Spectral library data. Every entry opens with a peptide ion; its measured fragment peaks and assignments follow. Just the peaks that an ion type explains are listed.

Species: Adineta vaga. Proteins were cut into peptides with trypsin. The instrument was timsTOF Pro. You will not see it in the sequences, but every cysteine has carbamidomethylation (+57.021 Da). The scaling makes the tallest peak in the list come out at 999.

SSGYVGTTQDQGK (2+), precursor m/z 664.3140
- 1153.548  71 "y11+"
- 1096.523  29 "y10+"
- 933.463  381 "y9+"
- 916.449  44 "y9-NH3+"
- 915.456  50 "y9-H2O+"
- 834.395  999 "y8+"
- 817.379  74 "y8-NH3+"
- 816.387  109 "y8-H2O+"
- 777.374  198 "y7+"
- 676.328  178 "y6+"
- 655.809  79 "prec-H2O++ 13C"
- 655.307  52 "prec-H2O++"
- 575.280  77 "y5+"
- 558.254  41 "y5-NH3+"
- 494.226  67 "b5+"
- 476.213  31 "b5-H2O+"
- 466.232  93 "a5+"
- 447.221  91 "y4+"
- 430.201  30 "y4-NH3+"
- 395.157  206 "b4+"
- 377.145  34 "b4-H2O+"
- 367.162  271 "a4+"
- 332.194  41 "y3+"
- 315.169  28 "y3-NH3+"
- 232.094  34 "b3+"
Probability correct: 99%